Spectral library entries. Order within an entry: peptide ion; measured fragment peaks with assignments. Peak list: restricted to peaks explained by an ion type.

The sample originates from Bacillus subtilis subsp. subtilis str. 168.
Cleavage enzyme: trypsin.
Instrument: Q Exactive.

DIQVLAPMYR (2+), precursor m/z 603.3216
(101.07,24) (imm. Q)
(175.12,14) (y1)
(200.14,14) (internal QV-CO)
(201.12,98) (a2)
(228.14,19) (internal QV)
(229.12,35) (b2)
(357.18,86) (b3)
(456.25,21) (b4)
(549.25,9) (y4-NH3)
(566.28,63) (y4)
(637.32,60) (y5)
(750.40,100) (y6)
(849.46,64) (y7)
(977.53,15) (y8)
Match probability: 99%

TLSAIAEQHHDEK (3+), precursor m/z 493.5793
(101.07,10) (imm. Q)
(110.07,4) (imm. H)
(129.10,8) (y1-H2O)
(130.09,4) (y1-NH3)
(131.08,7) (internal SA-CO)
(147.11,7) (y1)
(157.13,6) (internal AI-CO)
(159.08,7) (internal SA)
(185.13,5) (internal AI)
(187.14,100) (a2)
(201.09,2) (internal AE)
(201.12,2) (internal LS)
(215.14,13) (b2)
(253.09,2) (internal HD)
(254.15,2) (internal LSA-H2O)
(258.15,11) (y2-H2O)
(272.16,9) (internal LSA)
(276.16,9) (y2)
(284.16,2) (b3-H2O)
(391.18,3) (y3)
(528.24,8) (y4)
(665.30,5) (y5)
(776.33,3) (y6-NH3)
(793.36,2) (y6)
(922.40,6) (y7)
(975.43,2) (y8-H2O)
(993.44,21) (y8)
(1106.52,5) (y9)
(1177.56,2) (y10)
(1264.60,7) (y11)
Match probability: 99%